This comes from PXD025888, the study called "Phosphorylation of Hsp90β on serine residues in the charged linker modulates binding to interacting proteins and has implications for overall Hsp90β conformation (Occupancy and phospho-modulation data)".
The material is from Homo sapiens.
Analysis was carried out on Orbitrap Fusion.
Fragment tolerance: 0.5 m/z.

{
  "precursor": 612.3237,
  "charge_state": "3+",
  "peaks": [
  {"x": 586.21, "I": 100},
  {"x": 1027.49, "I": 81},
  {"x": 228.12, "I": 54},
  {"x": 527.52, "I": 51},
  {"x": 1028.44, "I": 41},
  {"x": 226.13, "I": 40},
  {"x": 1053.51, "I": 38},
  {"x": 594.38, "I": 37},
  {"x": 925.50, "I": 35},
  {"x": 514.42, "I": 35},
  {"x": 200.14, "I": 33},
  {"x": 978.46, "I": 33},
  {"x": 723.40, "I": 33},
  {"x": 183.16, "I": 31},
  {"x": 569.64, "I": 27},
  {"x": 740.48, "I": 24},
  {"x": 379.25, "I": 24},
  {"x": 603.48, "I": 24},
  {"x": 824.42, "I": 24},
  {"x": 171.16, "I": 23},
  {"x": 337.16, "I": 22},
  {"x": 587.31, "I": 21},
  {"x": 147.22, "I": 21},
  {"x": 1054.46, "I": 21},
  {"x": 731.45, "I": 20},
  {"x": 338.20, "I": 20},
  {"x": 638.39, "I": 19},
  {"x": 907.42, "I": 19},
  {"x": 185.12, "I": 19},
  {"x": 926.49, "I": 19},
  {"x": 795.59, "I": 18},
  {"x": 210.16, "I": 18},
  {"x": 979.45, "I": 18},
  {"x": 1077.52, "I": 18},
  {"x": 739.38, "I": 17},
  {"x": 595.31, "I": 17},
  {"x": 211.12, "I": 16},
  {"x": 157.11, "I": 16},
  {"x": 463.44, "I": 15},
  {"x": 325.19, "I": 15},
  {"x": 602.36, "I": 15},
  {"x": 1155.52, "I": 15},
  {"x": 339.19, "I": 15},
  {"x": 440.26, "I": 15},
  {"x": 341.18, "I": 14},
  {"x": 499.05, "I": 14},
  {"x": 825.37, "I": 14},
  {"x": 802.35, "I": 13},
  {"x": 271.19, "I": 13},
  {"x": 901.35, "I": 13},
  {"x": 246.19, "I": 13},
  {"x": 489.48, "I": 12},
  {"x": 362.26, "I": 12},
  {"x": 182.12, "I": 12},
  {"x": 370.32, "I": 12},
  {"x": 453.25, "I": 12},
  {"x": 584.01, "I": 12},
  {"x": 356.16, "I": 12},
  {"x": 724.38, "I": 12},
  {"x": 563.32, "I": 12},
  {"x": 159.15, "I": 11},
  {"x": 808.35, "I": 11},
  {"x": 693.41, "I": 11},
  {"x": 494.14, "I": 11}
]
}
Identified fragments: 185.12 [y1 +R[Label:13C(6)15N(4)]], 379.25 [y3 +PP], 594.38 [y5 +SQ], 731.45 [y6 +H], 802.35 [y7 +A], 1027.49 [y9 +PQ], 514.42 [y9++], 1155.52 [y10 +Q], 740.48 [y13++ +PQV], 228.12 [b2 +QV], 356.16 [b3 +Q], 453.25 [b4 +P], 808.35 [b7 +QVQ], 362.26 [y3-NH3], 795.59 [y14-H2O++], 210.16 [b2-H2O], 563.32 [b5-H2O], 200.14 [a2], 595.31 [y5 iso1], 1028.44 [y9 iso1]
Leading candidate: QVQPQVQPQAHSQPPR[Label:13C(6)15N(4)]
How sure: near certain
PTMs: a heavy SILAC label on R16 | Precursor error: +1.0 ppm | Bonds covered: 10 of 15 | Protein: Cip1-interacting zinc finger protein (CIZ1, Q9ULV3) | Position in protein: 402-417 | Species: Homo sapiens | Order not fixed by the main ion series: Q1-V2, Q5-V6, P8-Q9, S12-Q13